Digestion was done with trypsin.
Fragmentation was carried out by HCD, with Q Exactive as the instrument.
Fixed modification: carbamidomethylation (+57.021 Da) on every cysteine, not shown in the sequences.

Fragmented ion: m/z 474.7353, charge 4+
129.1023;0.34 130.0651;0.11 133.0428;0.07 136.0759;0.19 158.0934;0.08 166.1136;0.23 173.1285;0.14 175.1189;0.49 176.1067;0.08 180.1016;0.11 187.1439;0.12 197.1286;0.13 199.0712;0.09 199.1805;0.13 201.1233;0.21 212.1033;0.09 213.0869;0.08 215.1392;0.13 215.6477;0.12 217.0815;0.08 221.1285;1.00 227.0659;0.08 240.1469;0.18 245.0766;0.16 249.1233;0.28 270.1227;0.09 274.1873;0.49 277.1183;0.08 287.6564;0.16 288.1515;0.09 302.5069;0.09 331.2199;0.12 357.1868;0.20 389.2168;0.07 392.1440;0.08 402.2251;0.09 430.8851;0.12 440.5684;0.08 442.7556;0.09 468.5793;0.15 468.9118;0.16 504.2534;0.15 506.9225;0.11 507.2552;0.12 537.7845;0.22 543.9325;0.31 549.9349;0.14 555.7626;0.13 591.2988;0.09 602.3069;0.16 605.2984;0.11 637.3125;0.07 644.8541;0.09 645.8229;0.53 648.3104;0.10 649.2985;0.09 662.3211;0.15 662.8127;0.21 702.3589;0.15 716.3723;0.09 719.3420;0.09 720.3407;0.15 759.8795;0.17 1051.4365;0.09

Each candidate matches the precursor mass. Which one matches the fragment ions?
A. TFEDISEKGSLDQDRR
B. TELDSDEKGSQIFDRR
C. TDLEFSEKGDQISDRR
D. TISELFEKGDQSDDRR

A: TFEDISEKGSLDQDRR. The number of matched b and y ions is 14 for A, 3 for B, 8 for C and 5 for D.

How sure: secure
Matched peaks:
- 175.12: y1
- 331.22: y2
- 166.11: y2++
- 287.66: y4++
- 537.78: y9++
- 602.31: y10++
- 645.82: y11++
- 430.89: y11+++
- 702.36: y12++
- 468.58: y12+++
- 759.88: y13++
- 506.92: y13+++
- 549.93: y14+++
- 249.12: b2
- 158.09: y1-NH3
- 637.31: y11-NH3++
- 221.13: a2
- 173.13: IS-CO internal
- 199.07: SE-H2O internal
- 201.12: IS internal
- 217.08: SE internal
- 227.07: ED-H2O internal
- 245.08: ED internal
- 277.12: FE internal
- 392.14: FED internal
- 468.91: y12+++ isotope
- 507.26: y13+++ isotope